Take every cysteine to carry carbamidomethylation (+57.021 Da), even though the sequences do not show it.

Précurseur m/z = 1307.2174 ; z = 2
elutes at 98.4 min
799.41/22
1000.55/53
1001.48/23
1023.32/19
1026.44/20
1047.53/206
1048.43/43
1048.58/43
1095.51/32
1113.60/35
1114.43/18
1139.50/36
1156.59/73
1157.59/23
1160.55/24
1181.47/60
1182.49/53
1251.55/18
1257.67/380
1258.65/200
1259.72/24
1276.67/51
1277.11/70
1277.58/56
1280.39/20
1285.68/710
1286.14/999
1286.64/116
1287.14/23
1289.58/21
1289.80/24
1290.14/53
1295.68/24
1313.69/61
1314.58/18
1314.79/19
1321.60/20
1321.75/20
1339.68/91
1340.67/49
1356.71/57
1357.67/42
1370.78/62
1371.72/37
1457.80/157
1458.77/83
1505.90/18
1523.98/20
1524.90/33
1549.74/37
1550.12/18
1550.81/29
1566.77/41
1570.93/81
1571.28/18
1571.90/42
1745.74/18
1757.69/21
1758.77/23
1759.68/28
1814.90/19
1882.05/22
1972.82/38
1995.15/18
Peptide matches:
- KLLEGEESR(cit)ISLPLPNFSSLNLR (40%)
Peak annotations: 799.41 [b7]; 1026.44 [b9-NH3]; 1047.53 [y9]; 1048.43 [y9 isotope]; 1139.50 [b10-NH3]; 1156.59 [b10]; 1157.59 [b10 isotope]; 1160.55 [y10]; 1257.67 [y11]; 1258.65 [y11 isotope]; 1339.68 [b12-NH3]; 1340.67 [b12-NH3 isotope]; 1356.71 [b12]; 1357.67 [b12 isotope]; 1370.78 [y12]; 1371.72 [y12 isotope]; 1457.80 [y13]; 1458.77 [y13 isotope]; 1549.74 [b14-NH3]; 1566.77 [b14]; 1570.93 [y14]

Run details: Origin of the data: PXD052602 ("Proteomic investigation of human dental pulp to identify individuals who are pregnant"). The sample was taken from Homo sapiens. Conditions of this sample: material: dental pulp. Proteolytic enzyme: trypsin. Peptides were fragmented with CID and the spectra were recorded on LTQ Orbitrap Elite. Fragments were measured at unit resolution, so match them within 0.5 m/z.